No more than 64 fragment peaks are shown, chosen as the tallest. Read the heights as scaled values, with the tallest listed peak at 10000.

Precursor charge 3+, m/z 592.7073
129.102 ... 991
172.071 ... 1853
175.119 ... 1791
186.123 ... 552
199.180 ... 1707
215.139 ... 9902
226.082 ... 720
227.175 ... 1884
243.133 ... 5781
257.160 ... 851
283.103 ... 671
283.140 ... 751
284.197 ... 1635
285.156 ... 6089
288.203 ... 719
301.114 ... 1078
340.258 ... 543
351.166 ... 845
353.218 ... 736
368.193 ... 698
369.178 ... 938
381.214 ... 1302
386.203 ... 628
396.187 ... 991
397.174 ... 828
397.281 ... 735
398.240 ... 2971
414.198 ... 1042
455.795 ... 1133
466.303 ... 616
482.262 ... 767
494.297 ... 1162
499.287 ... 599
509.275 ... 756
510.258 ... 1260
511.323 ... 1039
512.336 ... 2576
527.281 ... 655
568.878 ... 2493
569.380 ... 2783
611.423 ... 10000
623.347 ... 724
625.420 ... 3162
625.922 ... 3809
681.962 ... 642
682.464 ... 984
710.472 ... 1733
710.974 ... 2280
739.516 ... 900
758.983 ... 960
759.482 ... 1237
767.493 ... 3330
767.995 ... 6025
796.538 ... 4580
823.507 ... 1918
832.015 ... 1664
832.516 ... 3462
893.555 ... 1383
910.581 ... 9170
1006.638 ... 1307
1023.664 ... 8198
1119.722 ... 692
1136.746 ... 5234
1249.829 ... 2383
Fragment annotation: {"175.119": "y1", "288.203": "y2", "611.423": "y5", "739.516": "y6", "796.538": "y7", "910.581": "y8", "455.795": "y8²⁺", "1023.664": "y9", "512.336": "y9²⁺", "1136.746": "y10", "568.878": "y10²⁺", "1249.829": "y11", "625.420": "y11²⁺", "681.962": "y12²⁺", "710.472": "y13²⁺", "767.493": "y14²⁺", "832.015": "y15²⁺", "243.133": "b2", "414.198": "b4", "527.281": "b5", "893.555": "y8-NH3", "1006.638": "y9-NH3", "1119.722": "y10-NH3", "758.983": "y14-NH3²⁺", "823.507": "y15-NH3²⁺", "396.187": "b4-H2O", "397.174": "b4-NH3", "509.275": "b5-H2O", "510.258": "b5-NH3", "215.139": "a2", "386.203": "a4", "499.287": "a5", "172.071": "int. NG", "186.123": "int. GK", "199.180": "int. LL-CO", "227.175": "int. LL", "283.103": "int. ENG-H2O", "284.197": "int. GLL", "285.156": "int. NGL", "301.114": "int. ENG", "340.258": "int. LLL", "397.281": "int. GLLL", "398.240": "int. NGLL", "569.380": "y10²⁺+i", "625.922": "y11²⁺+i", "682.464": "y12²⁺+i", "710.974": "y13²⁺+i", "759.482": "y14-NH3²⁺+i", "767.995": "y14²⁺+i"}
Candidate sequences: {"IENGLLLLNGKPLLIR": "confident, 99%"}
PTMs: none; Precursor mass error: -1.8 ppm; Share of listed intensity explained: 89%; Protein match: Beta-galactosidase (lacZ, P00722); Protein positions: 338-353; Organism: Escherichia coli; Stretches of unproven order: P12-L14

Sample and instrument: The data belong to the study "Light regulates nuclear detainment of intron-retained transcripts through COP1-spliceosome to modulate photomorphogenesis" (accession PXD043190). The sample was taken from Arabidopsis thaliana. Experimental condition: genotype: DCS3 overexpression (HA tag); treatment: immunoprecipitation bait DCS3 (HA tag). Peptides were generated by digestion with trypsin. MS/MS on Orbitrap Fusion, fragmentation by HCD.